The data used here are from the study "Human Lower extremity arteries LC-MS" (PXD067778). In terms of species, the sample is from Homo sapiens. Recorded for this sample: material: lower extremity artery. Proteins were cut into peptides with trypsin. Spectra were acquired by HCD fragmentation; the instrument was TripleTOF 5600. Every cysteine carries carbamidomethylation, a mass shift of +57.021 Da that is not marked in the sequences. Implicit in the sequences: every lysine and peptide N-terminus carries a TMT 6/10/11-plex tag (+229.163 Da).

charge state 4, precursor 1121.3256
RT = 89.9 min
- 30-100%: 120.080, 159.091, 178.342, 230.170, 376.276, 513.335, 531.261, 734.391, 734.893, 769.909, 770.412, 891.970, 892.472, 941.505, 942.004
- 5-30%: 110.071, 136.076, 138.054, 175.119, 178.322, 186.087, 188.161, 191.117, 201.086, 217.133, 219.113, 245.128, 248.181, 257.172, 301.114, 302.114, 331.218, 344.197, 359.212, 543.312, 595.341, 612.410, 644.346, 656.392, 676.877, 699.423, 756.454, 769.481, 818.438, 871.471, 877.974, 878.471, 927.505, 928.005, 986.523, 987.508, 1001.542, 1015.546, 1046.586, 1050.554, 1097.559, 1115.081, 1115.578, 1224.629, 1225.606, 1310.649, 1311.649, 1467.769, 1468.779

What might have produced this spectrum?
EGDLSTKYDAPFVFAEVNADVVDWIQQDDGSVHK, 99%

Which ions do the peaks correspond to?
110.071: Imm-H; 120.080: Imm-F; 136.076: Imm-Y; 159.091: Imm-W; 186.087: NA internal; 191.117: FA-CO internal; 201.086: AE internal; 217.133: PF-CO internal; 219.113: FA internal; 230.170: tag ion; 245.128: PF internal; 257.172: y2²⁺; 301.114: NAD internal; 302.114: DW internal; 331.218: a1; 344.197: PFV internal; 359.212: b1; 376.276: y1; 513.335: y2; 531.261: b3; 595.341: b7²⁺; 612.410: y3; 644.346: b4; 676.877: b8²⁺; 734.391: b9²⁺; 734.893: b9²⁺ 13C; 756.454: y5; 769.909: b10²⁺; 770.412: b10²⁺ 13C; 818.438: b11²⁺; 871.471: y6; 891.970: b12²⁺; 892.472: b12²⁺ 13C; 941.505: b13²⁺; 942.004: b13²⁺ 13C; 986.523: y7; 1050.554: b15²⁺; 1097.559: y8-NH3; 1115.081: b16²⁺; 1115.578: b16²⁺ 13C; 1224.629: y9-H2O; 1225.606: y9-NH3; 1467.769: b9; 1468.779: b9 13C

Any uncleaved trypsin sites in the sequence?
Yes, 1: after K7.

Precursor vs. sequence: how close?
Calculation gives m/z 1121.3232, hence an error of +2.2 ppm.